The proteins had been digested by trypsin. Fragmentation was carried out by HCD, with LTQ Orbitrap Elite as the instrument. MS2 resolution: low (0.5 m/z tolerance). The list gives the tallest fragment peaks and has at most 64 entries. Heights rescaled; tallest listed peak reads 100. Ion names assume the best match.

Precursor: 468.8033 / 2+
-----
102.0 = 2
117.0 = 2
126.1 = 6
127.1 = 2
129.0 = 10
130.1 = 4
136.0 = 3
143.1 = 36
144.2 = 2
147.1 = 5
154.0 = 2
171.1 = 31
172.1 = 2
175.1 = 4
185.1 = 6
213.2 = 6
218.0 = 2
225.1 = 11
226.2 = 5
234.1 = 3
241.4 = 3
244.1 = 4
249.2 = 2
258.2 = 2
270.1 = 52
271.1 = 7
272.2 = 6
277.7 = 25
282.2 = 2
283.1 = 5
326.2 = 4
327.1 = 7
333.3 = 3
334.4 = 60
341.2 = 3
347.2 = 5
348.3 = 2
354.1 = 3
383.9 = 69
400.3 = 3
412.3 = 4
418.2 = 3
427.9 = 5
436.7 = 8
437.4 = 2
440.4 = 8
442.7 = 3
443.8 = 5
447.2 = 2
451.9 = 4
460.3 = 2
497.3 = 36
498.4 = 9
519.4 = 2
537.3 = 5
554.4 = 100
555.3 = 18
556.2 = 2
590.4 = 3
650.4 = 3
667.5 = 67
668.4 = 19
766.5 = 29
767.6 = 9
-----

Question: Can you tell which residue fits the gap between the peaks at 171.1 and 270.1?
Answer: Difference 99.0, in line with valine (V) (residue mass 99.1).

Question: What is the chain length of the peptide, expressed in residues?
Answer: 9 amino acid residues.

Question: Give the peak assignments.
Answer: 175.1 is y1 +R | 272.2 is y2 +P | 400.3 is y3 +K | 497.3 is y4 +P | 554.4 is y5 +G | 277.7 is y5^2+ | 667.5 is y6 +L | 334.4 is y6^2+ | 766.5 is y7 +V | 383.9 is y7^2+ | 171.1 is b2 +GI | 270.1 is b3 +V | 650.4 is y6-NH3 | 519.4 is b6-H2O | 143.1 is a2 | 412.3 is a5 | 440.4 is b5 or y8^2+ | 498.4 is y4 isotope | 555.3 is y5 isotope | 668.4 is y6 isotope | 767.6 is y7 isotope

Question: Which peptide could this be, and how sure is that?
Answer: GIVLGPKPR (confident)

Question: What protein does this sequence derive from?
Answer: Large ribosomal subunit protein uL4 (rplD, B8I7Y0, Ruminiclostridium cellulolyticum), residues 87 to 95.

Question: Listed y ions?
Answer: y1, y2, y3, y4, y5, y6 and y7.

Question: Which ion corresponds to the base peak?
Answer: Identity of m/z 554.4: y5 - the last 5 residues (GPKPR), charge 1+.

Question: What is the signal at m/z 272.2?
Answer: The peak at m/z 272.2 belongs to y2, i.e. the last 2 residues (PR), charge 1+.